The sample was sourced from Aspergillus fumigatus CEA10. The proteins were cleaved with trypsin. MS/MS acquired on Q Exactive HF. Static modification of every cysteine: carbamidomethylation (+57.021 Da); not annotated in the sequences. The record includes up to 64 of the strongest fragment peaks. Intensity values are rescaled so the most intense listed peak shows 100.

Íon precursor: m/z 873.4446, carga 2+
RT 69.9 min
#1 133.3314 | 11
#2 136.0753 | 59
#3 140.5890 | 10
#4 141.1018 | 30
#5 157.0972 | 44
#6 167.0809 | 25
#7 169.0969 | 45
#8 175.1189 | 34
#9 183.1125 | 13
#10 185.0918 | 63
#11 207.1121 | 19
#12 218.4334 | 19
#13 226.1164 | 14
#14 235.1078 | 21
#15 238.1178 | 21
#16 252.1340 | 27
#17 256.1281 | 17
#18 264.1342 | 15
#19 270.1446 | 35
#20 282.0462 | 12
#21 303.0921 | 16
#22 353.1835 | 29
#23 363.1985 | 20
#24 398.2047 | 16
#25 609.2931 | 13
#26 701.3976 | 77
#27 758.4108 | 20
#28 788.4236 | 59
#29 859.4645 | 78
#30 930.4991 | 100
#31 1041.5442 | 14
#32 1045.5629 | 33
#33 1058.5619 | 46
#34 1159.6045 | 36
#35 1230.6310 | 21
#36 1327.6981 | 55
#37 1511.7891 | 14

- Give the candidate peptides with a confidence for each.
  YAPSPATQAASPQLSTR, 99%

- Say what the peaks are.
  y(1)+ +R	175.12
y(3)+ +ST	363.20
y(6)+ +PQL	701.40
y(7)+ +S	788.42
y(8)+ +A	859.46
y(9)+ +A	930.50
y(10)+ +Q	1058.56
y(11)+ +T	1159.60
y(12)+ +A	1230.63
y(13)+ +P	1327.70
y(15)+ +PS	1511.79
b(2)+ +YA	235.11
y(10)-NH3+	1041.54
a(2)+	207.11
int AP-CO	141.10
int PS-CO	157.10
int PS-H2O	167.08
int AP	169.10
int PS	185.09
int PQ	226.12
int APS-H2O	238.12
int PAT-H2O	252.13
int APS	256.13
int PAT	270.14
int APSP	353.18
int PATQ	398.20
imm Y	136.08